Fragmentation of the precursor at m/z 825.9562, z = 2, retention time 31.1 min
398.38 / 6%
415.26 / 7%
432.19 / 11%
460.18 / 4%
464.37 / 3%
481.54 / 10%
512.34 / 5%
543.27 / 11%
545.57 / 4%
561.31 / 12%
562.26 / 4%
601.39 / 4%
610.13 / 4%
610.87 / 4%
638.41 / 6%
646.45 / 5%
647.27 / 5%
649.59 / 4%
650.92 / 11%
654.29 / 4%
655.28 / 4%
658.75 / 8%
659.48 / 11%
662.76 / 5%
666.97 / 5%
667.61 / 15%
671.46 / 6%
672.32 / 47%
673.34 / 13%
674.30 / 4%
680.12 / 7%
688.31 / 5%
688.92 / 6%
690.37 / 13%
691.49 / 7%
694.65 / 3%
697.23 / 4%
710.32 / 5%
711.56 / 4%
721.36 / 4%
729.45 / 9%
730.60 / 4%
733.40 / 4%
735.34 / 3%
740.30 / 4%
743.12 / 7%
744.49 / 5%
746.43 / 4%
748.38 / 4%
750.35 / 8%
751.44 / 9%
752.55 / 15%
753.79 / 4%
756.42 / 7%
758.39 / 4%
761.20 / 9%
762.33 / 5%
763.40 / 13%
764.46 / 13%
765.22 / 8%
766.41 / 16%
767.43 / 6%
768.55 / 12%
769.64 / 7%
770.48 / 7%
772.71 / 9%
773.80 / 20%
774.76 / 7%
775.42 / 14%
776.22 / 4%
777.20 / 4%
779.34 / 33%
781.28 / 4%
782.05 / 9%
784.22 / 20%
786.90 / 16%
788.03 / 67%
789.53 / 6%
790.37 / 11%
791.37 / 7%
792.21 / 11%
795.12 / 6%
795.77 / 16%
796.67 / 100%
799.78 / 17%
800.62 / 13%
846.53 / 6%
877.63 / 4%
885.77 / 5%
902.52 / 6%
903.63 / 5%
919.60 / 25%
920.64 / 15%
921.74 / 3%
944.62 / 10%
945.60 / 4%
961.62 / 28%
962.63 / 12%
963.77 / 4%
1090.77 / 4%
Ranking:
1. KLRNHRREERWA | 0.99
PTMs: none
Molecular formula: C70H115N29O18
Theoretical neutral mass: 1649.8975 Da
Mass error: +0.2 ppm
Intensity explained: 19%
Cleavages seen: 6 of 11
Source protein: Small ribosomal subunit protein uS12A (rps23, P0CT75)
Position in protein: 12-23
Species: Schizosaccharomyces pombe
Measured neutral mass: 1649.898 Da
Cleavage: one end was not made by the enzyme
Order not fixed by the main ion series: K1-R3, H5-R6, R10-A12
Annotated peaks: 432.19 y3 | 561.31 y4 | 690.37 y5 | 846.53 y6 | 398.38 b3 | 512.34 b4 | 961.62 b7 | 1090.77 b8 | 543.27 y4-H2O | 672.32 y5-H2O | 944.62 b7-NH3 | 562.26 y4 M+1 | 673.34 y5-H2O M+1 | 691.49 y5 M+1 | 945.60 b7-NH3 M+1 | 962.63 b7 M+1

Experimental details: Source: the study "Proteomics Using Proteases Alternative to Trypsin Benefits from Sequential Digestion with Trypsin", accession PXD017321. Species: Schizosaccharomyces pombe OY26. The sample: strain: oy26; material: whole cell lysate; extract: in-gel digest with AspN. Cleaved with Asp-N. Instrument and fragmentation method: LTQ Orbitrap Elite, CID. Fragment masses are of low resolution, good to about 0.5 m/z.